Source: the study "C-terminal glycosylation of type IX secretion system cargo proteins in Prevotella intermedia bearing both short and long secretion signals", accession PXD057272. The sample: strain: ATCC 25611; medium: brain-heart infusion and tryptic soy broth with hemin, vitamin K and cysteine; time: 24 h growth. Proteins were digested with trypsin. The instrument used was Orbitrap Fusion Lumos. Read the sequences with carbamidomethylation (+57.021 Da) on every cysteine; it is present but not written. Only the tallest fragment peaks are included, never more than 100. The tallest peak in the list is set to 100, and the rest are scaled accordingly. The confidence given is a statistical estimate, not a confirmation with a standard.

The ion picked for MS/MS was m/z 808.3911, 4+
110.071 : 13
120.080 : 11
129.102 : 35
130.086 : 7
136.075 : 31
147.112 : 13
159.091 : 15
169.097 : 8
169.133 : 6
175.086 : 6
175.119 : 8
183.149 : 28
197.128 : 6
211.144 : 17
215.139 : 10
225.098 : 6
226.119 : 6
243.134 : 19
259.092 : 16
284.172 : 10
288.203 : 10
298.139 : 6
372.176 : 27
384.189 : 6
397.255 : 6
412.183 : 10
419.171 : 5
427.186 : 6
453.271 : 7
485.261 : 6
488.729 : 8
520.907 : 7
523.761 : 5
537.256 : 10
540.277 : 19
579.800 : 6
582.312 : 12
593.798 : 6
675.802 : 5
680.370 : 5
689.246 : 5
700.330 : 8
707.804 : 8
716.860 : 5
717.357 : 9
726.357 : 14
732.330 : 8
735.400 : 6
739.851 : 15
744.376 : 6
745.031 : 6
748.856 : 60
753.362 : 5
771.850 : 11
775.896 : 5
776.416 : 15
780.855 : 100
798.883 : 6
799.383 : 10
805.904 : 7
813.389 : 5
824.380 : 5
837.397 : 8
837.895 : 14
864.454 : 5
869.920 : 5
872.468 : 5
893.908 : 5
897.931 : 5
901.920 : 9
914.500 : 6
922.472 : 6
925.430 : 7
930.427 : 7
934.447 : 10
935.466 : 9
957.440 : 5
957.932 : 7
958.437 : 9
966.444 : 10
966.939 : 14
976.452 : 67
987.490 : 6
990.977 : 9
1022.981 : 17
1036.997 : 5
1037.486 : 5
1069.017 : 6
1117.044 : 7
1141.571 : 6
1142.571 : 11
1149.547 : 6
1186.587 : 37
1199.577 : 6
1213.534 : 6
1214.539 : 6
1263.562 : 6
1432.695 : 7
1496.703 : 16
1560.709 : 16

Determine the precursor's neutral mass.
3229.535 Da, the result of (m/z minus 1.00728) times 4.

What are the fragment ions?
y(1) +K = 147.112, y(2) +H = 284.172, y(3) +L = 397.255, y(6) +AM(ox)E = 744.376, y(7) +K = 872.468, y(8) +D = 987.490, y(10) +EM(ox) = 1263.562, y(12)²⁺ +AE = 732.330, y(13) +P = 1560.709, y(13)²⁺ = 780.855, y(13)³⁺ = 520.907, y(14)²⁺ +I = 837.397, y(15)²⁺ +E = 901.920, y(16)²⁺ +E = 966.444, y(17)²⁺ +I = 1022.981, b(9) = 976.452, b(9)²⁺ = 488.729, b(10)²⁺ +P = 537.256, b(11) +I = 1186.587, b(11)²⁺ = 593.798, y(1)-H2O = 129.102, y(1)-NH3 = 130.086, y(6)-CH4SO = 680.370, y(6)-H2O = 726.357, y(10)-CH4SO = 1199.577, y(12)-CH4SO²⁺ = 700.330, y(13)-CH4SO = 1496.703, y(13)-CH4SO²⁺ = 748.856, y(13)-H2O²⁺ = 771.850, y(15)-CH4SO²⁺ = 869.920, y(16)-CH4SO²⁺ = 934.447, y(16)-H2O²⁺ = 957.440, y(16)-NH3²⁺ = 957.932, y(17)-CH4SO²⁺ = 990.977, b(3)-H2O = 419.171, b(9)-H2O = 958.437, AP internal = 169.097, PI-CO internal = 183.149, PI internal = 211.144, IE-CO internal = 215.139, GAP internal = 226.119, IE internal = 243.134, EE internal = 259.092, PAE internal = 298.139, IEE internal = 372.176, PEGGA internal = 412.183, PAEE internal = 427.186, PIIE internal = 453.271, IIEE internal = 485.261, PIIEE internal = 582.312, PAEEM(ox)D internal = 689.246, imm(H) = 110.071, imm(Y) = 136.075, imm(W) = 159.091, y(14)²⁺ iso1 = 837.895, y(16)²⁺ iso1 = 966.939

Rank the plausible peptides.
{"YSWKPEGGAPIIEEIPAEEM(ox)DKAM(ox)ELHK": "99%"}

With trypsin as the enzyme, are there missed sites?
Cleavage did not occur after K22; the total is 1.

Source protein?
Elongation factor G (CLI71_10990, A0A0S3UIJ5), residues 183 to 210 (shared; other genes: 1).

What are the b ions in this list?
b9, b10 and b11.

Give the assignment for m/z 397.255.
The ion observed at m/z 397.255 is y(3). It represents the last 3 residues (LHK), charge 1+.